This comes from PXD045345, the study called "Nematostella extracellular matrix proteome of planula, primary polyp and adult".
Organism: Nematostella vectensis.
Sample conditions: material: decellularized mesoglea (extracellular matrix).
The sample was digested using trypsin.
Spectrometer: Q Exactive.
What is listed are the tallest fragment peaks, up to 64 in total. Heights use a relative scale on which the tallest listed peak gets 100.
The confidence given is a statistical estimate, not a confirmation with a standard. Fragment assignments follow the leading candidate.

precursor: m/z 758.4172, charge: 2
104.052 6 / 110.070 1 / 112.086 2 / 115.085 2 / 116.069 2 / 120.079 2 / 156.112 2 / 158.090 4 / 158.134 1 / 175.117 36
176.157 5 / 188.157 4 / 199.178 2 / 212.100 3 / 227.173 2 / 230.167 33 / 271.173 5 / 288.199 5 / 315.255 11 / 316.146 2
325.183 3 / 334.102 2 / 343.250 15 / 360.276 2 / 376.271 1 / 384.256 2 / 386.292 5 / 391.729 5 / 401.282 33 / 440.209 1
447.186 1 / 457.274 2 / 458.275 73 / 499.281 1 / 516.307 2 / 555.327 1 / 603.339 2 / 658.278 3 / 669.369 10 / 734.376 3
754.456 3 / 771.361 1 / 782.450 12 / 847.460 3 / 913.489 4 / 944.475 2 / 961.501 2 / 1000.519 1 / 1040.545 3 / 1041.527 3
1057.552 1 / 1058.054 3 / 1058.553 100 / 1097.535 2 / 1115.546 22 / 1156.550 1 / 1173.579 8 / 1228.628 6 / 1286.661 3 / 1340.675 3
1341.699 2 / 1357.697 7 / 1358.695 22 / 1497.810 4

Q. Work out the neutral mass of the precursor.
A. Using (m/z − 1.00728) × 2, the mass is 1514.820 Da.

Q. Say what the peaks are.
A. 104.052 [imm. M]; 112.086 [imm. R-NH3]; 158.090 [y1-NH3]; 175.117 [y1]; 199.178 [LI-CO internal]; 212.100 [PN internal]; 227.173 [LI internal]; 230.167 [intact tag]; 271.173 [y2-NH3]; 288.199 [y2]; 315.255 [a1]; 316.146 [SDL internal]; 325.183 [PNL internal]; 334.102 [MSD internal]; 343.250 [b1]; 384.256 [y3-NH3]; 401.282 [y3]; 440.209 [DPNL internal]; 447.186 [LMSD internal]; 458.275 [b2]; 499.281 [y4-NH3]; 516.307 [y4]; 555.327 [b3]; 603.339 [y5]; 658.278 [PNLMSD internal]; 669.369 [b4]; 734.376 [y6]; 754.456 [a5]; 782.450 [b5]; 847.460 [y7]; 913.489 [b6]; 944.475 [y8-NH3]; 961.501 [y8]; 1000.519 [b7]; 1040.545 [y9-H2O]; 1041.527 [y9-NH3]; 1058.553 [y9]; 1097.535 [b8-H2O]; 1115.546 [b8]; 1156.550 [y10-NH3]; 1173.579 [y10]; 1228.628 [b9]

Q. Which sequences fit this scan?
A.
1. (+229.16)-LDPNLMSDLIR | 99%

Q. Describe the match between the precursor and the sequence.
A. That is an error of -8.6 ppm, since the calculated m/z is 758.4238.